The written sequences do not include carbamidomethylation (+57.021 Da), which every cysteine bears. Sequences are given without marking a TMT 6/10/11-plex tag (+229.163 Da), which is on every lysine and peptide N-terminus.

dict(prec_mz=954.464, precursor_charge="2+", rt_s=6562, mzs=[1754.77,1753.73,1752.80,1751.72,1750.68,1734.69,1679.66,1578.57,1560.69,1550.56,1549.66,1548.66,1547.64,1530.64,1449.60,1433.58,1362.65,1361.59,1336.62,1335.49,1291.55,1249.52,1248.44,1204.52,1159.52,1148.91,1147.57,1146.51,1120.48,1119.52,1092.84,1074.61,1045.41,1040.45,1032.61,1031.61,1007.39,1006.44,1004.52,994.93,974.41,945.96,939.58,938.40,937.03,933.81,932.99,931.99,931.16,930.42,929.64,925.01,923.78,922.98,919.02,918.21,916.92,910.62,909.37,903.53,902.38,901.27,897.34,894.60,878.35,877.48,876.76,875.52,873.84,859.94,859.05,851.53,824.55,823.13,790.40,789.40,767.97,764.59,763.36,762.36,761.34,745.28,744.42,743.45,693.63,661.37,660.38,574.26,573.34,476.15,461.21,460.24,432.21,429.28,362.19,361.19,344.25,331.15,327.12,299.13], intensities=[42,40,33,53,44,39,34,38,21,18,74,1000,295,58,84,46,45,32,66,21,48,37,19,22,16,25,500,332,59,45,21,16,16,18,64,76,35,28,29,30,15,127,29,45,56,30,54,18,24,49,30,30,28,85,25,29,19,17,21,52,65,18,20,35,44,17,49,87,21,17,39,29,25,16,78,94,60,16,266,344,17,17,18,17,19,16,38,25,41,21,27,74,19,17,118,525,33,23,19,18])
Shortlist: {"TELSELEDGSAADWR": 0.99}
Modifications: only the fixed ones
Formula: C78[13C]4H127N20[15N]O31
Monoisotopic mass: 1906.9111 Da
Source protein: ETS translocation variant 3 (ETV3, P41162)
Location: 189-203
Measured neutral mass: 1906.913 Da
Annotation:
m/z 331.15: b1+
m/z 344.25: y2-NH3+
m/z 361.19: y2+
m/z 362.19: y2+ isotope
m/z 432.21: a2+
m/z 460.24: b2+
m/z 461.21: b2+ isotope
m/z 476.15: y3+
m/z 573.34: b3+
m/z 660.38: b4+
m/z 661.37: b4+ isotope
m/z 762.36: y7+
m/z 789.40: b5+
m/z 902.38: b6+
m/z 1006.44: y9+
m/z 1031.61: b7+
m/z 1119.52: y10+
m/z 1146.51: b8+
m/z 1335.49: y12+
m/z 1361.59: b11+
m/z 1547.64: b13+
m/z 1560.69: y14-NH3+

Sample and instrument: The sample derives from Homo sapiens. Recorded for this sample: run type: fraction series; strain: Jurkat; material: cells; health: T-cell acute lymphoblastic leukemia cell line; time: 4 hours; tmt channels: vehicle (DMSO) x3, ALV1 1 µM, ALV2 1 µM; fraction: 2. The digestion used trypsin. Fragmentation by CID; spectra measured on Orbitrap Fusion Lumos. Fragment masses are of low resolution, good to about 0.5 m/z.